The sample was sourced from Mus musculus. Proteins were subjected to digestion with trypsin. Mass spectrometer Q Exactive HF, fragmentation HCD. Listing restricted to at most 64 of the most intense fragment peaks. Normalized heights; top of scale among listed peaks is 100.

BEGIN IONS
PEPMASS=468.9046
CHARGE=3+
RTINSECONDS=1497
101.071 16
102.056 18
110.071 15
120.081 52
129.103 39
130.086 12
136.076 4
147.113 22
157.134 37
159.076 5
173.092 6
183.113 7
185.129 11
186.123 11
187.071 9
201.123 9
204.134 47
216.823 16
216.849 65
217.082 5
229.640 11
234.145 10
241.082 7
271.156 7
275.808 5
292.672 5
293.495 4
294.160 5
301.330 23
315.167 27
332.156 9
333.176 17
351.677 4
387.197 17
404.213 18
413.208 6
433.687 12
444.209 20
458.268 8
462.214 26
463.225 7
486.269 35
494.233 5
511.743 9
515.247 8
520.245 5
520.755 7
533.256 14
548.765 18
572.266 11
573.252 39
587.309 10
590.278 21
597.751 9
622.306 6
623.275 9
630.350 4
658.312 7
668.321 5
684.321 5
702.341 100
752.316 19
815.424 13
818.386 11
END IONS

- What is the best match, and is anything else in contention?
  TREVTDLQEEGK (confidence 99%)

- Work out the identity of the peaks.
  702.341  b_6
204.134  y_2
573.252  y_5-NH3
129.103  y_1-H2O
486.269  b_4
315.167  y_3-H2O
462.214  y_4
147.113  y_1
590.278  y_5
444.209  y_4-H2O
102.056  imm E
333.176  y_3
387.197  b_3
101.071  imm Q
815.424  b_7
130.086  y_1-NH3
186.123  y_2-H2O
572.266  y_5-H2O
818.386  y_7
587.309  b_5
187.071  int. EG
201.123  int. VT
458.268  a_4
463.225  precursor-NH3^3
183.113  int. VT-H2O
159.076  int. EG-CO
294.160  b_5^2
217.082  int. TD
684.321  b_6-H2O
351.677  b_6^2